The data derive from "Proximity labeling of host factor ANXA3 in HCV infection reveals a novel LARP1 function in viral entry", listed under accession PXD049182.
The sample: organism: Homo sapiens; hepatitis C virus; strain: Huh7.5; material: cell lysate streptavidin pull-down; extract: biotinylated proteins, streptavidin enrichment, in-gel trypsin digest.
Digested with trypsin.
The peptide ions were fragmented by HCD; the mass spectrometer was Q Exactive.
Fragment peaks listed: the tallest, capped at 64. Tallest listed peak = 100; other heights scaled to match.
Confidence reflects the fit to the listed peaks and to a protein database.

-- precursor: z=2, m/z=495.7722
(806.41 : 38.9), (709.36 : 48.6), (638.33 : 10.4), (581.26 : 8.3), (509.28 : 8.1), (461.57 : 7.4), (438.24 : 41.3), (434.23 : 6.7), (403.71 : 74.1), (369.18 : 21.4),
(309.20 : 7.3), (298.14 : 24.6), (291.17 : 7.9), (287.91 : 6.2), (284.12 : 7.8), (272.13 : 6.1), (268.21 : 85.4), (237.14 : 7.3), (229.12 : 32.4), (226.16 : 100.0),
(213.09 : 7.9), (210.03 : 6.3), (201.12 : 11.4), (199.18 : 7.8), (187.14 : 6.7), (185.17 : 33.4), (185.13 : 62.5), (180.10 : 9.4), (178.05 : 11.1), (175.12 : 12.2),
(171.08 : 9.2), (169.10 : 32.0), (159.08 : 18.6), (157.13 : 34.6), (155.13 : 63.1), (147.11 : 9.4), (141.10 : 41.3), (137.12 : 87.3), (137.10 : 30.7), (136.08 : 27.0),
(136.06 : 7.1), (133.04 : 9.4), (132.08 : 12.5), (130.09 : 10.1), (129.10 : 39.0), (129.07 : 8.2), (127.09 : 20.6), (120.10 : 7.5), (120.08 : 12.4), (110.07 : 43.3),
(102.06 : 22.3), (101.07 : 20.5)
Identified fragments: 102.06 immonium E | 137.12 y1-H2O | 155.13 y1 | 157.13 a2 | 185.13 b2 | 226.16 y2 | 272.13 int AEA | 284.12 int APD | 298.14 int PAE | 369.18 int APAE | 403.71 y8++ | 438.24 y4 | 509.28 y5 | 581.26 int PAEAPD | 638.33 y6 | 709.36 y7 | 806.41 y8
Best candidate: IAPAEAPDAK[+8.0142] (99%)
Chemical formula: C37[13C]6H71N9[15N]2O15 | Error: +2.6 ppm | Intensity explained: 51% | Cleavages seen: 7 of 9 | Protein match: Insulin-like growth factor 2 mRNA-binding protein 3 (IGF2BP3, O00425) | Stretches of unproven order: I1-A2, P7-D8